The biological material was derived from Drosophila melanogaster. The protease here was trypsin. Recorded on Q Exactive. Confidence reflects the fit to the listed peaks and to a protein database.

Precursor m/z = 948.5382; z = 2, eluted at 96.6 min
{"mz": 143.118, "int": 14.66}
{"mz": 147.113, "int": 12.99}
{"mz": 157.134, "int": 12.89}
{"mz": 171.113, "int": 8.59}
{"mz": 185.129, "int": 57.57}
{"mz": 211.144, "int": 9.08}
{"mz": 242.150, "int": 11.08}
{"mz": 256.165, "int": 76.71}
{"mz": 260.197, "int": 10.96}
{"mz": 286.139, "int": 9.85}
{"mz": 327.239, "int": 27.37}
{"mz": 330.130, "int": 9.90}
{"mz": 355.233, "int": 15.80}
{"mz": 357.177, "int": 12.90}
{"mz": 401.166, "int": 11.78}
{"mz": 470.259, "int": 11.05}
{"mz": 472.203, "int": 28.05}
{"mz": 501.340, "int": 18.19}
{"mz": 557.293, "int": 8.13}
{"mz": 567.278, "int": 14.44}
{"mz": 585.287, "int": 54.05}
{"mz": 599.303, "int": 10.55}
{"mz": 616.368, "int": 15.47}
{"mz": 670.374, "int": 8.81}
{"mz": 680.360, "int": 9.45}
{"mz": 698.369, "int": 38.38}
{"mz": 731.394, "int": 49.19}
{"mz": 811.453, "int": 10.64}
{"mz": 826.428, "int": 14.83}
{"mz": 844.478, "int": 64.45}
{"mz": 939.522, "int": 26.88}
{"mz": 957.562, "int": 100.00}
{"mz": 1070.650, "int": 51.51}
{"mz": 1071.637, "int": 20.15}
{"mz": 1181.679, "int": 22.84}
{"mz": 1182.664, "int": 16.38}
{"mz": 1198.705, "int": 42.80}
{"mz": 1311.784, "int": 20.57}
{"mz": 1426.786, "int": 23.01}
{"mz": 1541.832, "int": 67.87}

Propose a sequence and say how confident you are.
  LAAVDDIQILLDDQIIK (0.99)

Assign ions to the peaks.
143.118: internal-AV-CO | 147.113: y1 | 157.134: a2 | 171.113: internal-AV | 185.129: b2 | 242.150: internal-IQ | 256.165: b3 | 260.197: y2 | 286.139: internal-AVD | 327.239: a4 | 330.130: internal-VDD | 355.233: b4 | 357.177: internal-DIQ | 401.166: internal-AVDD | 470.259: b5 | 472.203: internal-DDIQ | 501.340: y4 | 557.293: a6 | 567.278: b6-H2O | 585.287: b6 | 616.368: y5 | 670.374: a7 | 680.360: b7-H2O | 698.369: b7 | 731.394: y6 | 826.428: b8 | 844.478: y7 | 939.522: b9 | 957.562: y8 | 1070.650: y9 | 1181.679: y10-NH3 | 1198.705: y10 | 1311.784: y11 | 1541.832: y13

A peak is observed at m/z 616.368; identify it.
The identity of the m/z 616.368 peak is y5: the last 5 residues (DQIIK), charge 1+.

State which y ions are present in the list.
y1, y2, y4, y5, y6, y7, y8, y9, y10, y11 and y13.